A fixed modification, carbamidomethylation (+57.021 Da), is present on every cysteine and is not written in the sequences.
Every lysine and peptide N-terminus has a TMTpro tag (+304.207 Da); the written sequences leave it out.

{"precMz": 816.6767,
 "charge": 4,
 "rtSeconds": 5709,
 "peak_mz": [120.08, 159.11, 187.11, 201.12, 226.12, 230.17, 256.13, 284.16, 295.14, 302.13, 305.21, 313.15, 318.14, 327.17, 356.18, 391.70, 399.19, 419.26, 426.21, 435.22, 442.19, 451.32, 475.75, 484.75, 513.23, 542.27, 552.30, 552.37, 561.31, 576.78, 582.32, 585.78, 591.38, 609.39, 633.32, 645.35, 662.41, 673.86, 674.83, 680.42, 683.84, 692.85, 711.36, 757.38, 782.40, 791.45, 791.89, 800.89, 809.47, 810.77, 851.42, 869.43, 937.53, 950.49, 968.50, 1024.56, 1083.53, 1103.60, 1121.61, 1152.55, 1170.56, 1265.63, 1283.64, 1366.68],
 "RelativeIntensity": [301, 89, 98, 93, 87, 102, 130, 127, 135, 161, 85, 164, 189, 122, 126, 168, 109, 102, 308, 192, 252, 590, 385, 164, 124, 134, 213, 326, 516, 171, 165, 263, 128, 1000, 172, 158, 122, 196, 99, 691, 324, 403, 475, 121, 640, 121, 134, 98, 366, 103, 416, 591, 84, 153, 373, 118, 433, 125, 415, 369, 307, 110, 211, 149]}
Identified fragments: y1 +K at 451.32; y2 +T at 552.37; y3 +G at 609.39; y4 +A at 680.42; y5 +E at 809.47; y6 +Q at 937.53; y7 +S at 1024.56; y8 +P at 1121.61; y8++ at 561.31; y10++ +PA at 645.35; y11++ +G at 673.86; b1 +N at 419.26; b2 +Y at 582.32; b3 +E at 711.36; b4 +A at 782.40; b5 +S at 869.43; b6 +V at 968.50; b7 +D at 1083.53; b8 +S at 1170.56; b9 +L at 1283.64; y3-H2O at 591.38; y4-H2O at 662.41; y5-H2O at 791.45; y8-H2O at 1103.60; y8-H2O++ at 552.30; b5-H2O at 851.42; b6-H2O at 950.49; b8-H2O at 1152.55; b9-H2O at 1265.63; b10-H2O at 1366.68; int. SV-CO at 159.11; int. SV at 187.11; int. SL at 201.12; int. GPA at 226.12; int. TGP at 256.13; int. PSQ-H2O at 295.14; int. SVD at 302.13; int. PSQ at 313.15; int. TGPA at 327.17; int. PSQE at 442.19; int. PSQEA at 513.23; imm. F at 120.08; intact tag at 305.21
Potential peptides:
#1 NYEASVDSLTFSVVTGPAPSQEAGTK (prob. 99%)
Chemical formula: C131[13C]14H229N31[15N]4O49
Precursor error: -2.4 ppm
Intensity explained: 75%
Bond coverage: 19 of 25
Organism: Homo sapiens
Measured neutral mass: 3262.678 Da
Stretches of unproven order: T10-T15, P17-A18

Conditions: The origin of the sample is Homo sapiens. The protease here was trypsin. Data were collected with HCD fragmentation on Orbitrap Exploris 480.